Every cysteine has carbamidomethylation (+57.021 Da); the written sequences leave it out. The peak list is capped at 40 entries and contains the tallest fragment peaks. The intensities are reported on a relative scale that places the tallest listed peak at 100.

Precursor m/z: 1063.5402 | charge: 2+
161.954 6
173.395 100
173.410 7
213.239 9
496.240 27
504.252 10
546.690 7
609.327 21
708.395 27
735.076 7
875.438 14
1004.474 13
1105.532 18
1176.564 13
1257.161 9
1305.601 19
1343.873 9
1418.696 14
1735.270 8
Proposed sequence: [Gln->pyro-Glu]-QGLDVIVIEATEATAQAGSNR
Probability: 90%
Molecular formula: C89H148N26O34
Explained intensity: 52%
Bonds covered: 9 of 20
Taxon: Ferrimicrobium acidiphilum
Neutral mass: 2125.066 Da
Residues the ladder does not order: Q1-V5, A13-Q16, A17-R21
Peak identities: 708.395 b7; 496.240 b5; 609.327 b6; 1305.601 y13; 1105.532 y11; 1418.696 y14; 875.438 y9; 1004.474 y10; 1176.564 y12; 504.252 y5

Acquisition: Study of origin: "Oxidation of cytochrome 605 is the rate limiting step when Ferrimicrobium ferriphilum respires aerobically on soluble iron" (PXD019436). Material from Ferrimicrobium acidiphilum DSM 19497 was analysed. Experimental condition: run type: fraction series; strain: DSM 19497; material: cells; fraction: basic reverse phase fraction 10. Digestion: trypsin. Fragmentation: HCD; instrument: Orbitrap Fusion.